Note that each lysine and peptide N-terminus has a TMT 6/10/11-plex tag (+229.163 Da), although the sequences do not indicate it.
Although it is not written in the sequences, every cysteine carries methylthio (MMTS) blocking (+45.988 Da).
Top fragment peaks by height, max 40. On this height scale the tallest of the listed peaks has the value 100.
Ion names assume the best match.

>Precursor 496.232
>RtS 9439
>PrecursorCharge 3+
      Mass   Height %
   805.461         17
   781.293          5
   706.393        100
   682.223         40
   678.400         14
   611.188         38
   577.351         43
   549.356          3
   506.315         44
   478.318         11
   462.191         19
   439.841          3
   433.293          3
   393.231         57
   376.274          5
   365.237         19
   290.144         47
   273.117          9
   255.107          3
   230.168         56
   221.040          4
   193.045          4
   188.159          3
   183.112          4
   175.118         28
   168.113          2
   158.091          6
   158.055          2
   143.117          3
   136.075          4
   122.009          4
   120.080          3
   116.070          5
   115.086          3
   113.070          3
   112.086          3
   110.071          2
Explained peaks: 175.118 y1+, 290.144 y2+, 462.191 y4+, 611.188 y5+, 682.223 y6+, 781.293 y7+, 393.231 b1+, 506.315 b2+, 577.351 b3+, 706.393 b4+, 805.461 b5+, 158.091 y1-NH3+, 273.117 y2-NH3+, 365.237 a1+, 478.318 a2+, 549.356 a3+, 678.400 a4+, 193.045 int. AC-CO, 221.040 int. AC, 112.086 immonium R-NH3, 136.075 immonium Y, 230.168 cleaved tag
Proposed sequence: YLAEVACGDDR (confident, 99%)
Chemical formula: C59[13C]4H100N15[15N]O21S2
Calculated mass: 1485.6795 Da
Share of listed intensity explained: 92%
Backbone bonds with an ion: 9 of 10
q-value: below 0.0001
Neutral mass: 1485.674 Da

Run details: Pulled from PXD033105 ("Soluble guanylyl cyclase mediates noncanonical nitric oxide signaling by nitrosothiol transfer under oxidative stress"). The study covers Mus musculus and Rattus norvegicus. The digesting enzyme was trypsin. The instrument in this experiment was Q Exactive HF.